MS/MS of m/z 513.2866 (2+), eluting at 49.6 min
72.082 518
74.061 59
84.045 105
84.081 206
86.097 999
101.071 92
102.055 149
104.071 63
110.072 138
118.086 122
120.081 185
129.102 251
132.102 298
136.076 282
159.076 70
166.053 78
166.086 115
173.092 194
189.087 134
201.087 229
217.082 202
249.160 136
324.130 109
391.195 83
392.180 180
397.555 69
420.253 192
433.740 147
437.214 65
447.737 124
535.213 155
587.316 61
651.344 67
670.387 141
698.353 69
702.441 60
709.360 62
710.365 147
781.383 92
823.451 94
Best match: GEHLKTDLL
Chance of being right: 0.99
PTMs: none | Monoisotopic mass: 1024.5553 Da | Error: +3.3 ppm | Intensity explained: 42% | Source protein: Myosin-9 (MYH9, P35579) | Residues: 285-293 | Neutral mass: 1024.559 Da
Ion assignments: 74.061 [T immonium] | 84.045 [E-H2O immonium] | 84.081 [K-NH3 immonium] | 86.097 [L/I immonium] | 102.055 [E immonium] | 110.072 [H immonium] | 132.102 [y1] | 159.076 [a2] | 324.130 [b3] | 391.195 [b7 2+] | 420.253 [y7 2+] | 437.214 [b4] | 447.737 [b8 2+] | 702.441 [y6] | 781.383 [b7]

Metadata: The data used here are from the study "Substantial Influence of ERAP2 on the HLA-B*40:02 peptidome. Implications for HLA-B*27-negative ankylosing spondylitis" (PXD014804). The specimen is from Homo sapiens. Sample details: strain: HMy2.C1R transfected with HLA-B*40:02; material: B lymphoblastoid cells; extract: HLA class I-bound peptides (W6/32 immunoaffinity, acid elution). Protease digestion: not performed. Spectra were acquired by HCD fragmentation; the instrument was Q Exactive.